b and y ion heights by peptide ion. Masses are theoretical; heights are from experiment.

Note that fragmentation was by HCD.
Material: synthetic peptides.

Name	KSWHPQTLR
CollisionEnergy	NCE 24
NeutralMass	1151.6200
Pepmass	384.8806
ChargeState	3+
175.12 (300) = y1
270.14 (200) = b4++
288.20 (100) = y2
307.68 (10000) = y5++
376.21 (2400) = y6++
382.70 (100) = b6++
389.25 (1600) = y3
469.25 (700) = y7++
512.77 (6499) = y8++
517.31 (1500) = y4
539.27 (2200) = b4
614.36 (5400) = y5
751.42 (500) = y6

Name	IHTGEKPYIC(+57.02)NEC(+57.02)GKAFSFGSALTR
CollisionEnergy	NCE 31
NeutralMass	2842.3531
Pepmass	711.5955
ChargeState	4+
175.12 (1200) = y1
251.15 (10000) = b2
276.17 (500) = y2
352.20 (1400) = b3
376.21 (200) = y7++
389.25 (700) = y3
460.29 (900) = y4
463.74 (400) = b8++
538.26 (500) = b5
547.32 (1500) = y5
592.82 (400) = y11++
600.30 (200) = b10++
604.34 (5601) = y6
620.29 (400) = b16+++
621.34 (400) = y12++
657.32 (300) = b11++
666.36 (700) = b6
669.31 (200) = b17+++
694.32 (200) = y18+++
698.32 (200) = b18+++
701.35 (1100) = y13++
721.84 (300) = b12++
726.68 (500) = y19+++
751.41 (3501) = y7
765.87 (300) = y14++
769.37 (500) = y20+++
801.86 (300) = b13++
812.39 (200) = y21+++
822.89 (1100) = y15++
830.37 (800) = b14++
831.39 (1000) = y22+++
838.44 (5498) = y8
865.08 (2500) = y23+++
894.41 (500) = b15++
902.91 (2100) = y16++
926.47 (500) = b8
929.93 (200) = b16++
959.45 (900) = y17++
985.51 (3501) = y9
1040.98 (500) = y18++
1056.55 (3101) = y10
1089.51 (3201) = y19++
1153.56 (200) = y20++
1184.64 (300) = y11
1192.54 (200) = b21++
1241.66 (500) = y12
1401.69 (300) = y13

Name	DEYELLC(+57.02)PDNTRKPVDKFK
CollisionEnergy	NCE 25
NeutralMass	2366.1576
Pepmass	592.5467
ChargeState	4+
147.11 (316) = y1
245.08 (7158) = b2
294.18 (105) = y2
408.14 (1473) = b3
411.58 (211) = y10+++
422.28 (421) = y3
482.27 (1473) = y12+++
535.61 (3894) = y13+++
537.18 (1473) = b4
573.31 (3894) = y14+++
611.00 (6211) = y15+++
616.86 (632) = y10++
650.27 (1053) = b5
654.02 (3684) = y16+++
674.37 (421) = y11++
708.37 (9683) = y17+++
722.90 (10000) = y12++
763.35 (526) = b6
802.91 (5156) = y13++
859.46 (3157) = y14++
916.00 (2421) = y15++
980.52 (316) = y16++

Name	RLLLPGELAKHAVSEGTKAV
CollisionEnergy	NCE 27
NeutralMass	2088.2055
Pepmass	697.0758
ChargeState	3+
118.09 (645) = y1
189.12 (645) = y2
317.22 (2258) = y3
475.29 (1290) = y5
496.36 (1612) = b4
499.77 (5484) = y10++
563.81 (968) = y11++
599.33 (645) = y12++
604.33 (645) = y6
614.88 (1935) = b11++
650.40 (3547) = b12++
655.88 (1290) = y13++
699.93 (5484) = b13++
743.45 (1290) = b14++
779.48 (2904) = b7
790.43 (1935) = y8
807.97 (2904) = b15++
836.48 (1612) = b16++
861.47 (2581) = y9
887.00 (10000) = b17++
892.56 (1290) = b8
951.05 (1935) = b18++
963.60 (2904) = b9
998.53 (3547) = y10
1091.69 (3547) = b10

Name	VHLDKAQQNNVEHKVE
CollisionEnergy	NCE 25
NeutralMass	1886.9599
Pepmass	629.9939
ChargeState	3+
148.06 (2610) = y1
237.13 (7393) = b2
247.13 (870) = y2
350.22 (1305) = b3
375.22 (652) = y3
465.25 (435) = b4
484.74 (435) = y8++
512.28 (870) = y4
517.77 (435) = b9++
574.79 (870) = b10++
612.80 (435) = y10++
624.33 (7393) = b11++
641.33 (870) = y5
648.32 (217) = y11++
688.85 (435) = b12++
712.37 (652) = y12++
740.39 (217) = y6
757.38 (870) = b13++
769.88 (1740) = y13++
821.43 (1522) = b14++
826.42 (10000) = y14++
854.44 (435) = y7
870.96 (435) = b15++
968.48 (217) = y8

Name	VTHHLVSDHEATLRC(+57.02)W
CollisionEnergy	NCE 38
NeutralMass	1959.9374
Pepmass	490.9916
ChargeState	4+
201.12 (1000) = b2
205.10 (500) = y1
238.12 (400) = b4++
294.67 (500) = b5++
338.18 (1899) = b3
342.84 (400) = b9+++
344.20 (300) = b6++
365.13 (2100) = y2
368.18 (200) = y5++
385.86 (200) = b10+++
445.23 (1000) = b8++
475.24 (2000) = b4
513.76 (1000) = b9++
521.23 (2800) = y3
536.75 (2700) = y8++
541.93 (800) = y13+++
578.28 (300) = b10++
587.61 (600) = y14+++
588.33 (1801) = b5
594.27 (800) = y9++
613.80 (100) = b11++
634.31 (3301) = y4
637.78 (1500) = y10++
687.32 (1400) = y11++
735.36 (6499) = y5
743.86 (1500) = y12++
806.40 (10000) = y6
812.39 (1899) = y13++
889.45 (1200) = b8
935.44 (5200) = y7
1072.50 (1400) = y8
1187.53 (600) = y9
1274.56 (1300) = y10
1373.63 (1300) = y11
1486.71 (300) = y12

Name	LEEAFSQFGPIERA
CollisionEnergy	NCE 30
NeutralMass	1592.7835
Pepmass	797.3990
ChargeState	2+
243.13 (6899) = b2
246.16 (1100) = y2
372.18 (3601) = b3
375.20 (1500) = y3
443.21 (2600) = b4
488.28 (300) = y4
576.30 (200) = y10++
585.34 (2900) = y5
590.28 (800) = b5
642.36 (8101) = y6
677.31 (300) = b6
789.43 (6699) = y7
805.37 (400) = b7
917.48 (3401) = y8
952.44 (300) = b8
1004.52 (10000) = y9
1151.58 (5898) = y10
1222.62 (3000) = y11
1351.66 (2400) = y12

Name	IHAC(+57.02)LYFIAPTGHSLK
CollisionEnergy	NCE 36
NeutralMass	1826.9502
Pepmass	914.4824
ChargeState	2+
147.11 (600) = y1
251.15 (10000) = b2
322.19 (4900) = b3
347.23 (1300) = y3
482.22 (2600) = b4
484.29 (1100) = y4
541.31 (1300) = y5
595.30 (1100) = b5
642.36 (500) = y6
739.41 (5200) = y7
758.37 (900) = b6
810.45 (3201) = y8
905.43 (1000) = b7
923.53 (900) = y9
1018.52 (300) = b8
1070.60 (1200) = y10
1233.66 (1100) = y11
1346.75 (400) = y12
1506.78 (500) = y13
1577.81 (500) = y14

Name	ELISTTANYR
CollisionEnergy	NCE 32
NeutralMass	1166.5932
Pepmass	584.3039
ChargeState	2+
175.12 (300) = y1
243.13 (3101) = b2
338.18 (100) = y2
356.22 (200) = b3
452.23 (500) = y3
523.26 (1400) = y4
624.31 (2300) = y5
725.36 (2900) = y6
812.39 (10000) = y7
925.47 (3601) = y8